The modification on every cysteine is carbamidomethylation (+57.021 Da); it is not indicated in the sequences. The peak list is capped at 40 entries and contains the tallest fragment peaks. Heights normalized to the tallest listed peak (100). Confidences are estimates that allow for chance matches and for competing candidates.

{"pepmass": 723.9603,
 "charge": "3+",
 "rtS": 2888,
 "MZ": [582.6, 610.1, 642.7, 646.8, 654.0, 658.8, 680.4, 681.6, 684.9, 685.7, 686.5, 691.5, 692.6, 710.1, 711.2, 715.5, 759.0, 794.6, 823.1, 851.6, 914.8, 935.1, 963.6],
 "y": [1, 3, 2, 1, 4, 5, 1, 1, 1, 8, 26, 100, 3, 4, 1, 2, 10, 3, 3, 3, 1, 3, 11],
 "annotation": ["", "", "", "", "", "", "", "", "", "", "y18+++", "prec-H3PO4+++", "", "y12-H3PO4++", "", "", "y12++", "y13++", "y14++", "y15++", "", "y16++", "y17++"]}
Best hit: [+42.0106]-AMGS[+79.9663]GGAGS[+79.9663]EQEDTVLFRR (0.95)
Mods: acetylation on the N-terminus, phosphorylation on S4 and phosphorylation on S9
Error: -0.4 ppm
Organism: Mus musculus

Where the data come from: The specimen is from Mus musculus. Experimental condition: run type: fraction series; material: testis; extract: phosphopeptides, SCX-IMAC enrichment; fraction: 2. Proteins were proteolysed with trypsin. Instrument = LTQ Orbitrap; fragmentation = CID. The fragment scans are low resolution (about ±0.5 m/z).